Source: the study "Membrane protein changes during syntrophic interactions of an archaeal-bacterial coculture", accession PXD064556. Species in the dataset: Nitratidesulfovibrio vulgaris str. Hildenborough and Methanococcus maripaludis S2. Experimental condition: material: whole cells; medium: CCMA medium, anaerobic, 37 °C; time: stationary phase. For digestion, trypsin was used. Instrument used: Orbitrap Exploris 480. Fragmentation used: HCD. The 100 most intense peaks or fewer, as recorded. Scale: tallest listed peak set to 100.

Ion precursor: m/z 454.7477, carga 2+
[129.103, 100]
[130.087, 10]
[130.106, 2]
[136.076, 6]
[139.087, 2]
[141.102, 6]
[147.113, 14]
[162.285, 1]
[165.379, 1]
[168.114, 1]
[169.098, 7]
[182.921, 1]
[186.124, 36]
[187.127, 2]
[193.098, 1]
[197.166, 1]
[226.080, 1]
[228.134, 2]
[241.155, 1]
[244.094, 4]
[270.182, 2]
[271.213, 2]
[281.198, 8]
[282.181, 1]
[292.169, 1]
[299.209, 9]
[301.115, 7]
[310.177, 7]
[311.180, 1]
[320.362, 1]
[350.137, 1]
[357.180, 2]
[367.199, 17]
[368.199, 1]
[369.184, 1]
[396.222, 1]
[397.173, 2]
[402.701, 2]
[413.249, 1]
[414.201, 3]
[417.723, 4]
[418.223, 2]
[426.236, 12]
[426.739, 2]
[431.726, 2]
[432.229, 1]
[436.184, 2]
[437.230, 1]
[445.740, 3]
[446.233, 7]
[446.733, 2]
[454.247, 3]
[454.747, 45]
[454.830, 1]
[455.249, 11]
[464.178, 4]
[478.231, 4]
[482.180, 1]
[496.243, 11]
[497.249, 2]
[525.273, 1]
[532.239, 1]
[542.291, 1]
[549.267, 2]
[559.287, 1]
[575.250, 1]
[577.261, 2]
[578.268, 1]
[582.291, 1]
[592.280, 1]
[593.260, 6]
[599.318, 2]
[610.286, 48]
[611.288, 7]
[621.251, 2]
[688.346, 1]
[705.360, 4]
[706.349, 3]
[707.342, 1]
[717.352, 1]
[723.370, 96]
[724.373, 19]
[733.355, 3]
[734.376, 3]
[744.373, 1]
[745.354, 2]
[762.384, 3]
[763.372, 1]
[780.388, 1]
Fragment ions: 147.113 = y1 +K, 310.177 = y2 +Y, 367.199 = y3 +G, 496.243 = y4 +E, 610.286 = y5 +N, 723.370 = y6 +I, 426.236 = y7(2+) +K, 186.124 = b2 +GK, 299.209 = b3 +I, 413.249 = b4 +N, 542.291 = b5 +E, 599.318 = b6 +G, 762.384 = b7 +Y, 129.103 = y1-H2O, 130.087 = y1-NH3, 292.169 = y2-H2O, 478.231 = y4-H2O, 592.280 = y5-H2O, 593.260 = y5-NH3, 705.360 = y6-H2O, 706.349 = y6-NH3, 417.723 = y7-NH3(2+), 168.114 = b2-H2O, 169.098 = b2-NH3, 281.198 = b3-H2O, 282.181 = b3-NH3, 396.222 = b4-NH3, 525.273 = b5-NH3, 582.291 = b6-NH3, 744.373 = b7-H2O, 745.354 = b7-NH3, 271.213 = a3, 445.740 = precursor-H2O(2+), 446.233 = precursor-NH3(2+), 454.747 = precursor(2+), 228.134 = internal IN, 244.094 = internal NE, 301.115 = internal NEG, 350.137 = internal EGY, 357.180 = internal INE, 414.201 = internal INEG, 464.178 = internal NEGY, 136.076 = imm(Y), 130.106 = y1-H2O isotope, 187.127 = b2 isotope, 311.180 = y2 isotope, 368.199 = y3 isotope, 418.223 = y7-NH3(2+) isotope, 426.739 = y7(2+) isotope, 446.733 = precursor-NH3(2+) isotope, 455.249 = precursor(2+) isotope, 497.249 = y4 isotope, 611.288 = y5 isotope, 724.373 = y6 isotope
Proposed sequence: GKINEGYK 99%
Elemental formula: C40H65N11O13; Calculated monoisotopic mass: 907.4763 Da; Precursor error: +5.0 ppm; Share of listed intensity explained: 91%; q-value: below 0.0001; Taxon: Nitratidesulfovibrio vulgaris